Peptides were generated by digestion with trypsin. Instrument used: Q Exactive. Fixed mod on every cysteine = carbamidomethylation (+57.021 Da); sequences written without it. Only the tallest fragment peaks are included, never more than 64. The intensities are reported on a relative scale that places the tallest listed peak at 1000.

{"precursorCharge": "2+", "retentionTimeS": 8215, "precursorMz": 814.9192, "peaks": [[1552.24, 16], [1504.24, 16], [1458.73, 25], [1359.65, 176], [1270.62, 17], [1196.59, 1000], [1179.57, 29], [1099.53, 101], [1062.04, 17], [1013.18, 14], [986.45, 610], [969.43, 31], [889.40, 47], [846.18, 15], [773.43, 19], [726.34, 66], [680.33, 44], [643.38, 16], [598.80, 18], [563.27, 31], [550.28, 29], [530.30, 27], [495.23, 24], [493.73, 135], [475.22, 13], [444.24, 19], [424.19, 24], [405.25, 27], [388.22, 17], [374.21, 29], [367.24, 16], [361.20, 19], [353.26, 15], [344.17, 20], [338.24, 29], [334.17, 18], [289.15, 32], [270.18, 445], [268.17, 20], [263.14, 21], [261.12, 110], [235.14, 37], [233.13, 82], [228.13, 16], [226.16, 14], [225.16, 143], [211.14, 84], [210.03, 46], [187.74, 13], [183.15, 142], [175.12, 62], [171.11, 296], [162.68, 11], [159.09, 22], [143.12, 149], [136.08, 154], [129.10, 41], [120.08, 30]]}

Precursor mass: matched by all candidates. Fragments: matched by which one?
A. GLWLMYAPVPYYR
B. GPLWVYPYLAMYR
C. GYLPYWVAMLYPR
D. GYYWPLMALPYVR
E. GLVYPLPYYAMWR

Selected: E, GLVYPLPYYAMWR. How many b and y ions does each candidate match? 3 for A, 2 for B, 2 for C, 2 for D and 18 for E.

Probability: 0.99
Fragment annotation: 175.12 = y1, 361.20 = y2, 563.27 = y4, 726.34 = y5, 889.40 = y6, 986.45 = y7, 493.73 = y7²⁺, 1099.53 = y8, 550.28 = y8²⁺, 1196.59 = y9, 598.80 = y9²⁺, 1359.65 = y10, 680.33 = y10²⁺, 1458.73 = y11, 171.11 = b2, 270.18 = b3, 530.30 = b5, 643.38 = b6, 344.17 = y2-NH3, 475.22 = y3-NH3, 969.43 = y7-NH3, 1179.57 = y9-NH3, 143.12 = a2, 183.15 = int(PL-CO), 211.14 = int(PL), 233.13 = int(YP-CO), 235.14 = int(VY-CO), 261.12 = int(YP), 263.14 = int(VY), 374.21 = int(YPL), 424.19 = int(PYY), 495.23 = int(PYYA), 136.08 = immonium Y, 159.09 = immonium W